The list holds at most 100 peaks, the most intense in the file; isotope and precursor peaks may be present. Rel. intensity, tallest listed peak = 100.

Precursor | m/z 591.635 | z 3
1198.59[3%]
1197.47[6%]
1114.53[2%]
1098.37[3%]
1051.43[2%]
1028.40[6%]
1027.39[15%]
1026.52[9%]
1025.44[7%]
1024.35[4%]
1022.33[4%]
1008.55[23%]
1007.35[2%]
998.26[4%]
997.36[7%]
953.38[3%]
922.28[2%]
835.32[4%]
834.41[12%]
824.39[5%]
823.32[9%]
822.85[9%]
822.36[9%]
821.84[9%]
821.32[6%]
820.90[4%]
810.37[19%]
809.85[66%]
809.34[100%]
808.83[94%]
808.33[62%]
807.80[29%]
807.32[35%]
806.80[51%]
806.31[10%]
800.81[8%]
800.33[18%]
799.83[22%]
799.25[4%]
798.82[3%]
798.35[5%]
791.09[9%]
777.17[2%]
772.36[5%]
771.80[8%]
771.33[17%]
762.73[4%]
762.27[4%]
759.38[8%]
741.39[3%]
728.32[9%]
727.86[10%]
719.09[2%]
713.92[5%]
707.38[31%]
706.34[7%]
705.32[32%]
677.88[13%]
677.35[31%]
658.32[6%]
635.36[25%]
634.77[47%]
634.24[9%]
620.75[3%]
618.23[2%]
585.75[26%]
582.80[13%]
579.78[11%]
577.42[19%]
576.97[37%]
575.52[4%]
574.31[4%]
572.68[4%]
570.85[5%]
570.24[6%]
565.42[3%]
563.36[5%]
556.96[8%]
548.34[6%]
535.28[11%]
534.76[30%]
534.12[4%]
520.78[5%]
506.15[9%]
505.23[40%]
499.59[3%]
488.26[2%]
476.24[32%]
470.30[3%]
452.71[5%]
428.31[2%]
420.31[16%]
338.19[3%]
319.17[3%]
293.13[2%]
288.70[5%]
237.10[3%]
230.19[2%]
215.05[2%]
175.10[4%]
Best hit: [+304.2071]-DRVTYEAEWSGR (secure)
PTMs: a TMTpro tag on the N-terminus; Monoisotopic mass: 1771.8814 Da; Bonds covered: 11 of 11; Protein's organism: Streptomyces formicae; Neutral mass: 1771.883 Da
Peak labels: 175.10 = y1, 215.05 = y2-NH3, 319.17 = y3, 420.31 = b1, 488.26 = y4-NH3, 505.23 = y4, 506.15 = y4 M+1, 534.76 = b6²⁺, 548.34 = a2, 585.75 = parent-H2O³⁺, 634.24 = y5, 634.77 = b8²⁺, 677.35 = y11²⁺, 705.32 = y6, 706.34 = y6 M+1, 727.86 = b9²⁺, 759.38 = b4-NH3, 771.33 = b10²⁺, 791.09 = b11-H2O²⁺, 799.83 = b11²⁺, 834.41 = y7, 835.32 = y7 M+1, 997.36 = y8, 998.26 = y8 M+1, 1098.37 = y9, 1197.47 = y10, 1198.59 = y10 M+1

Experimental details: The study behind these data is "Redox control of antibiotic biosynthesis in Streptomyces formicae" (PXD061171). Taxon: Streptomyces formicae. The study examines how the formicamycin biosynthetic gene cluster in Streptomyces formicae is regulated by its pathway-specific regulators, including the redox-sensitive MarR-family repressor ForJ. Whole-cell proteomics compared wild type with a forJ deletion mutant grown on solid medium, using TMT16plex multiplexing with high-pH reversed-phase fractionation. Experimental condition: material: whole-cell biomass; medium: SFM agar; time: 5 days growth. The proteins had been digested by trypsin. Setup: Orbitrap Eclipse, CID. Expect fragment mass errors of up to 0.5 m/z.